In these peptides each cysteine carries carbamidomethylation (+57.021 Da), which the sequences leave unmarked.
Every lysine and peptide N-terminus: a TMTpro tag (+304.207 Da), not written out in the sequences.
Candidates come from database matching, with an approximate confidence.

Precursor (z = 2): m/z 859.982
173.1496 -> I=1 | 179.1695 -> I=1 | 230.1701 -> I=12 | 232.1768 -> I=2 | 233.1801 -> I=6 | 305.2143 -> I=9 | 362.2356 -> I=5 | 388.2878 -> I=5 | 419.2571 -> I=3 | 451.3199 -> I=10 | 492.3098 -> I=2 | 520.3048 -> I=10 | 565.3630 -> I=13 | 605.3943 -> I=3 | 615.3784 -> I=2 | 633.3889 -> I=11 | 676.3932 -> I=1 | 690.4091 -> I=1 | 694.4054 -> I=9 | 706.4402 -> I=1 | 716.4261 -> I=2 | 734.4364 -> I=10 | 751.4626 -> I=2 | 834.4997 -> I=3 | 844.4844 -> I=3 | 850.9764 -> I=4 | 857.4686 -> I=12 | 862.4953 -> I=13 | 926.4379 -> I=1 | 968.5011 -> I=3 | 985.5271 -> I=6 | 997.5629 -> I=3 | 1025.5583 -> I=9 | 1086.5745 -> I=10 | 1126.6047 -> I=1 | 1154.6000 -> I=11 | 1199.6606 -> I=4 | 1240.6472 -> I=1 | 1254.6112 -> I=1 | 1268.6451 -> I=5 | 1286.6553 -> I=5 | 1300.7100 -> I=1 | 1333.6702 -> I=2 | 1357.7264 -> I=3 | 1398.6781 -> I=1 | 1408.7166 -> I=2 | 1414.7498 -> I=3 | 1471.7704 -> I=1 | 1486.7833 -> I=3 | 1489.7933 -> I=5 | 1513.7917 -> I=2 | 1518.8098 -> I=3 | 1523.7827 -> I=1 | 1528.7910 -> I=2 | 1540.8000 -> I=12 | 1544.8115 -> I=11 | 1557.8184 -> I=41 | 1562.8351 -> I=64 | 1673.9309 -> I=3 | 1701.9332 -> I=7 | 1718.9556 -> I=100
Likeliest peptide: GGTLTQYENK (very high)
Formula: C63[13C]14H125N15[15N]4O24 | Monoisotopic mass: 1717.9496 Da | Matched intensity: 58% | Bonds covered: 9 of 9 | Protein match: UTP--glucose-1-phosphate uridylyltransferase (UGP2, A0A9F5J0M0)
What each peak is: whole tag at 305.2143; b1 at 362.2356; b2 at 419.2571; y1 at 451.3199; a3 at 492.3098; b3 at 520.3048; y2 at 565.3630; a4 at 605.3943; b4-H2O at 615.3784; b4 at 633.3889; y3-H2O at 676.3932; y3 at 694.4054; a5 at 706.4402; b5-H2O at 716.4261; b5 at 734.4364; a6 at 834.4997; b6-H2O at 844.4844; parent-H2O(2+) at 850.9764; y4 at 857.4686; b6 at 862.4953; y5-NH3 at 968.5011; y5 at 985.5271; a7 at 997.5629; b7 at 1025.5583; y6 at 1086.5745; a8 at 1126.6047; b8 at 1154.6000; y7 at 1199.6606; a9 at 1240.6472; b9 at 1268.6451; y8 at 1300.7100; y9 at 1357.7264; parent at 1718.9556

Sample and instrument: Sample organism: Python bivittatus. The sample: material: heart ventricle tissue; mixed: pooled feeding timepoints (TMT multiplex). Digested with trypsin. Acquired on Q Exactive HF-X. Charge deconvolution was applied to those fragments whose charge was readable.